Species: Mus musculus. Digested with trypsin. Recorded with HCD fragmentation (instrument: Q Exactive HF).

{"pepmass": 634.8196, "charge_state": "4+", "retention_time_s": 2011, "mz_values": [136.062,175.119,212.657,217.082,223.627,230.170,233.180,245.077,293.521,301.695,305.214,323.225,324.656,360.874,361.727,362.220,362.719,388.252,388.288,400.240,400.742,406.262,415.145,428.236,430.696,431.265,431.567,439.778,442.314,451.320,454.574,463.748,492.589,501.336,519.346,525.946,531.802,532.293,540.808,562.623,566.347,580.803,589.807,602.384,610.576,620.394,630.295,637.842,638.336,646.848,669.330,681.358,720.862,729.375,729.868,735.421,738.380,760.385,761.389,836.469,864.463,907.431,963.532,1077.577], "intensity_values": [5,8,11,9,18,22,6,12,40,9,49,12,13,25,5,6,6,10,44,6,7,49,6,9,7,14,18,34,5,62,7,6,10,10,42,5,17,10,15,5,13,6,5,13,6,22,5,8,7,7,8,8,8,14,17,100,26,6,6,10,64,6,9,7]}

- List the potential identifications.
  (+304.21)-TLTDEVNS(+79.97)PDSDRRDK(+304.21)
Estimated confidence: 0.85
Alternative assignments: (+304.21)-TLTDEVNSPDS(+79.97)DRRDK(+304.21) (0.15)
Too few site-determining ions to place the modification firmly.

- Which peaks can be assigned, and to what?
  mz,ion
735.421,b4
864.463,b5
451.320,y1
305.214,cleaved tag
406.262,b1
519.346,b2
293.521,y4+++
439.778,y4++
738.380,y10-H3PO4++
360.874,y6+++
620.394,b3
431.567,y8+++
531.802,y6-H2O++
540.808,y6++
431.265,y4-NH3++
602.384,b3-H2O
566.347,y2
245.077,int DE
836.469,a5
501.336,b2-H2O
532.293,y6-NH3++
217.082,int TD
428.236,int DRR
963.532,b6
637.842,y8-H2O++
681.358,y9-H3PO4++
1077.577,b7
638.336,y8-NH3++
646.848,y8++
415.145,int PDSD
589.807,y7-NH3++
361.727,y3++